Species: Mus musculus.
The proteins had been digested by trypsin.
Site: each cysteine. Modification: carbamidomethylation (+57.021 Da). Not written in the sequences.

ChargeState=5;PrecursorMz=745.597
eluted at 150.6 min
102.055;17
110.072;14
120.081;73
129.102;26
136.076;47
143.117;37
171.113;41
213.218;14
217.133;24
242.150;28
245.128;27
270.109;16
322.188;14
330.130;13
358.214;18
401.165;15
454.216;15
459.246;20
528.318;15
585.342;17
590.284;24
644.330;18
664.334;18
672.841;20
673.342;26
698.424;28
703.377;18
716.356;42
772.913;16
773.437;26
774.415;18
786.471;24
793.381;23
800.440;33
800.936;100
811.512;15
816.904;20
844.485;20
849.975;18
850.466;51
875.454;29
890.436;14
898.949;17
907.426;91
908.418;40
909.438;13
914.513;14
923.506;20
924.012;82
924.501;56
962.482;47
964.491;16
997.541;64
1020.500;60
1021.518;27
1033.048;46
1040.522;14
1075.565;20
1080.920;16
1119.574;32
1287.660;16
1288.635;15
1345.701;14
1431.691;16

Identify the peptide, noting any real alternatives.
AHLNDLENIVPFLGIGLLYSLSGPDLSTALMHFR [0.99]

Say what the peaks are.
459.25 is y3; 590.28 is y4; 703.38 is y5; 774.42 is y6; 875.45 is y7; 962.48 is y8; 1075.57 is y9; 1287.66 is y11; 644.33 is y11^2; 672.84 is y12^2; 1431.69 is y13; 716.36 is y13^2; 772.91 is y14^2; 322.19 is b3; 664.33 is b6; 793.38 is b7; 907.43 is b8; 454.22 is b8^2; 1020.50 is b9; 1119.57 is b10; 1345.70 is b12-18; 673.34 is b12-18^2; 143.12 is internal LG-28; 171.11 is internal LG; 217.13 is internal PF-28; 245.13 is internal PF; 270.11 is internal GPD; 358.21 is internal PFL; 528.32 is internal PFLGI; 585.34 is internal PFLGIG; 102.06 is imm E; 110.07 is imm H; 120.08 is imm F; 136.08 is imm Y

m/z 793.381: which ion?
For m/z 793.381, the assignment is b7: the first 7 residues (AHLNDLE), charge 1+.

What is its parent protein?
Microsomal glutathione S-transferase 1 (Mgst1, Q91VS7), residues 75 to 108.